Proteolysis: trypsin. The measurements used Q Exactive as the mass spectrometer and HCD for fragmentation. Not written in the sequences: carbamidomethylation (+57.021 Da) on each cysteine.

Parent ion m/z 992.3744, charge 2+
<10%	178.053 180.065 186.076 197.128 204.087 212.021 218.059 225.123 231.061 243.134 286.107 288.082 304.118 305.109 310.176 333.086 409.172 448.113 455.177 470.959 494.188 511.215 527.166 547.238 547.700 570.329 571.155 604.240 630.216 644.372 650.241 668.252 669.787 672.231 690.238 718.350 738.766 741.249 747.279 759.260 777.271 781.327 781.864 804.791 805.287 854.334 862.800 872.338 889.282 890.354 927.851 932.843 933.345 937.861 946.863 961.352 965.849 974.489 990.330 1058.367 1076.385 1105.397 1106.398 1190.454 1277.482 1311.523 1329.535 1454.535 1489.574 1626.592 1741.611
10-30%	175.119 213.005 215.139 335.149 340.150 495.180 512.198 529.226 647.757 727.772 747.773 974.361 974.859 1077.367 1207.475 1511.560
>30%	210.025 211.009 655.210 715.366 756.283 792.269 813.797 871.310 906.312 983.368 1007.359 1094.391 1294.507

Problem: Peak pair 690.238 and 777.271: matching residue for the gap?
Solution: gap=87.033; residue=serine (S); residue mass=87.032

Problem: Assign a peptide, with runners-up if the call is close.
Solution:
* ELDDGCSLSTNHCCCR	99%

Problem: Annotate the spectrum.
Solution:
- y8, 1094.391
- parent-H2O++, 983.368
- y12++, 756.283
- y4, 655.210
- y13++, 813.797
- y5, 792.269
- y10, 1294.507
- y7, 1007.359
- y6, 906.312
- y14++, 871.310
- y3, 495.180
- y9, 1207.475
- b5-H2O, 512.198
- y1, 175.119
- a2, 215.139
- y10++, 647.757
- y2, 335.149
- y12, 1511.560
- y11++, 727.772
- y12-NH3++, 747.773
- y8-NH3, 1077.367
- b3-H2O, 340.150
- b2-H2O, 225.123
- y11, 1454.535
- DDG internal, 288.082
- y15++, 927.851
- y8++, 547.700
- b4-H2O, 455.177
- b12, 1329.535
- b7-H2O, 759.260
- b6-H2O, 672.231
- b7, 777.271
- y13-NH3++, 805.287
- y12-H2O++, 747.279
- y14-NH3++, 862.800
- y14, 1741.611
- y10-NH3, 1277.482
- y13, 1626.592
- b6, 690.238
- y13-H2O++, 804.791
- DD internal, 231.061
- y9++, 604.240
- b2, 243.134
- DGC internal, 333.086
- y6-NH3, 889.282
- b8-H2O, 872.338
- b8, 890.354
- GC internal, 218.059
- b13, 1489.574
- y8-H2O, 1076.385
- DDGC internal, 448.113
- y9-NH3, 1190.454
- y7-NH3, 990.330
- b12-H2O, 1311.523

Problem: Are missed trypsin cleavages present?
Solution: None present.

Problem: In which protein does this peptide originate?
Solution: Uncharacterized protein (PLOB_00001912, A0ABN8Q3T8), residues 278 to 293.

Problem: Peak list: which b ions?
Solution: b2, b6, b7, b8, b12 and b13.

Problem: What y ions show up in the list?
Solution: y1, y2, y3, y4, y5, y6, y7, y8, y9, y10, y11, y12, y13, y14 and y15.